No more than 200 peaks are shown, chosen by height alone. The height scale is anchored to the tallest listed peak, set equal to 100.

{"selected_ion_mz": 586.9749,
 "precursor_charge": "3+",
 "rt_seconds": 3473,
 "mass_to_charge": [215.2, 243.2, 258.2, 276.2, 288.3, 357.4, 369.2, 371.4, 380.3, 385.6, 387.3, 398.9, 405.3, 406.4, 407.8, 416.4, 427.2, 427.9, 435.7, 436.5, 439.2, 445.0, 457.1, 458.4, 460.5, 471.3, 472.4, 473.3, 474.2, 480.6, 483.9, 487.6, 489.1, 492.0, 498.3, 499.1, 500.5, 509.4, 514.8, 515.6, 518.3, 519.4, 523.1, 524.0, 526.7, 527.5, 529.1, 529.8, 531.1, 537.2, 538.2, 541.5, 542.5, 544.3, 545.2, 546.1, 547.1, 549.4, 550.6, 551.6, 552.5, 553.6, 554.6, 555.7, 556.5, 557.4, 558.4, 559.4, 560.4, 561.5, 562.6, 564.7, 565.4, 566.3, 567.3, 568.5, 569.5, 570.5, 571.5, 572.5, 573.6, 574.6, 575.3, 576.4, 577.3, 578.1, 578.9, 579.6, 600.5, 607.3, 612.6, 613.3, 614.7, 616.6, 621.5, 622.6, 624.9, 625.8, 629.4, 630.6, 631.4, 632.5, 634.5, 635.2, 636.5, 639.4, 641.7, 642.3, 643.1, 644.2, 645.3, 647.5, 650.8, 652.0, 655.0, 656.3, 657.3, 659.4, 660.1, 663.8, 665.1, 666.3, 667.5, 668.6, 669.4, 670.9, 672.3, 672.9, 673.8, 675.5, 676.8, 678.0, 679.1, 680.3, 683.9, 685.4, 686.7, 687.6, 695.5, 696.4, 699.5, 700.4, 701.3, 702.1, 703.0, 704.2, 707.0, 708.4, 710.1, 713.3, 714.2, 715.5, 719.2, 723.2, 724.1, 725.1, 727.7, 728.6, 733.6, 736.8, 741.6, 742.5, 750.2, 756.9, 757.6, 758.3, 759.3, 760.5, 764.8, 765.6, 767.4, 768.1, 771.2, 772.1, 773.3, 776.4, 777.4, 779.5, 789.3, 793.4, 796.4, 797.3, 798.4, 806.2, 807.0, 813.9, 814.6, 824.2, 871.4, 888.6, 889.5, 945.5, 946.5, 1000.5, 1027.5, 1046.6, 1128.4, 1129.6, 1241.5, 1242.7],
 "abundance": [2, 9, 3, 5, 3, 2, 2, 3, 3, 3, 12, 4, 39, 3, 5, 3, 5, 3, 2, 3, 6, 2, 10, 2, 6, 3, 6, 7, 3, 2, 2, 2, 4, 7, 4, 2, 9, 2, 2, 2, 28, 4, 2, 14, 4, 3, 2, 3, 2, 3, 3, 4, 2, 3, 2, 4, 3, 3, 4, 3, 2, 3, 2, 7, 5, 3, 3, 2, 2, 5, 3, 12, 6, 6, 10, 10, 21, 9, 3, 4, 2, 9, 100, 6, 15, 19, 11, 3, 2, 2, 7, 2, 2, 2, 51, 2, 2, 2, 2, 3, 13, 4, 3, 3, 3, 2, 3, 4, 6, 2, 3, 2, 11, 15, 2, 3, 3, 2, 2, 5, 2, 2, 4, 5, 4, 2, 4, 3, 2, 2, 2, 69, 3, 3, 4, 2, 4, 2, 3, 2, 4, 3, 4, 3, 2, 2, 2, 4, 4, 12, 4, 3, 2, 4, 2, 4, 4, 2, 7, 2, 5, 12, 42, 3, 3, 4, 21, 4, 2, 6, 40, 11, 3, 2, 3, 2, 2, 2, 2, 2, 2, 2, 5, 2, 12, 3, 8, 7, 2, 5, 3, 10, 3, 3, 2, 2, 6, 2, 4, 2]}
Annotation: 243.2 = b2 | 276.2 = y2 | 387.3 = y3-H2O | 405.3 = y3 | 406.4 = y3 M+1 | 457.1 = b4 | 518.3 = y4 | 519.4 = y4 M+1 | 524.0 = y9++ | 564.7 = b10++ | 567.3 = b5-H2O | 621.5 = b11++ | 631.4 = y5 | 632.5 = y5 M+1 | 652.0 = y11++ | 678.0 = b12++ | 713.3 = b6 | 714.2 = b6 M+1 | 742.5 = b13++ | 750.2 = y13-H2O++ | 759.3 = y6 or y13++ | 807.0 = b14++ | 945.5 = y8 | 946.5 = y8 M+1 | 1000.5 = b9 | 1046.6 = y9
Candidate peptides:
1) IETIQQTGEQLIEEK, 99%
Modifications: none
Chemical formula: C75H127N19O29
Monoisotopic mass: 1757.9047 Da
Precursor mass error: -1.0 ppm
Protein: Spectrin alpha chain (CGI_10025721, K1R401)
Species: Magallana gigas
Neutral mass: 1757.903 Da
Residues whose order the peaks leave open: I1-E2, T3-I4, G8-E9

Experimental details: Taxonomy: Magallana gigas. Recorded for this sample: material: gill mitochondria. The protease here was trypsin. Method used for fragmentation: CID. Fragment m/z values are accurate only to about 0.5.